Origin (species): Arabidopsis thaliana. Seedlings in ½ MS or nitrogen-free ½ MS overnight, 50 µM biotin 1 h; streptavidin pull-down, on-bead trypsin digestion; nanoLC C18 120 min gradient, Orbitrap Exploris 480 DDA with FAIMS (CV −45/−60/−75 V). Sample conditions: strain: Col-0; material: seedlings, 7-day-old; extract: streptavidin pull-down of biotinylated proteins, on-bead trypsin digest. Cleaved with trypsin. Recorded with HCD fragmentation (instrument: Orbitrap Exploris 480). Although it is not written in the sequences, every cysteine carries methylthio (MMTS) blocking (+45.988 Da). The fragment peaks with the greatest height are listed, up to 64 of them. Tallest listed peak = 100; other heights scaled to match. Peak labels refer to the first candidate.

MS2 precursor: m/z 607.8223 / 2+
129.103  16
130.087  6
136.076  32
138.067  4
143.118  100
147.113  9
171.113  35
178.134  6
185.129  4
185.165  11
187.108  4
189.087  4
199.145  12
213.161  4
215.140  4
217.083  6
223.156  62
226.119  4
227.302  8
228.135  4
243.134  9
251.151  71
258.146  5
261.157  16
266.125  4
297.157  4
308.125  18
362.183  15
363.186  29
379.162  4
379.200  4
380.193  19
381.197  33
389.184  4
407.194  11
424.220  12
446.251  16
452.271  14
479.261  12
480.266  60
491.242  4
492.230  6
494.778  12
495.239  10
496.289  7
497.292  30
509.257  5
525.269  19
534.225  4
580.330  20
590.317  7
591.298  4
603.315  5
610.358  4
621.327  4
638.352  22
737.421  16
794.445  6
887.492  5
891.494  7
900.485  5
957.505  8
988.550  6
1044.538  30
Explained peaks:
129.10,y1-H2O
130.09,y1-NH3
136.08,immonium Y
143.12,a2
147.11,y1
171.11,b2
258.15,b3
261.16,y2
297.16,b4-H2O
308.13,internal-SGY
379.16,internal-TYN
407.19,y3-NH3
424.22,y3
479.26,y8++
525.27,y4
621.33,y5-NH3
638.35,y5
737.42,y6
900.49,y7
957.51,y8
1044.54,y9
Peptide matches: {"AVSGYVLTYNK": "99%"}
Formula: C56H87N13O17; Mass error: -3.5 ppm; Share of listed intensity explained: 41%; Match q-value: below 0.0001; Measured neutral mass: 1213.630 Da; Residues the ladder does not order: A1-V2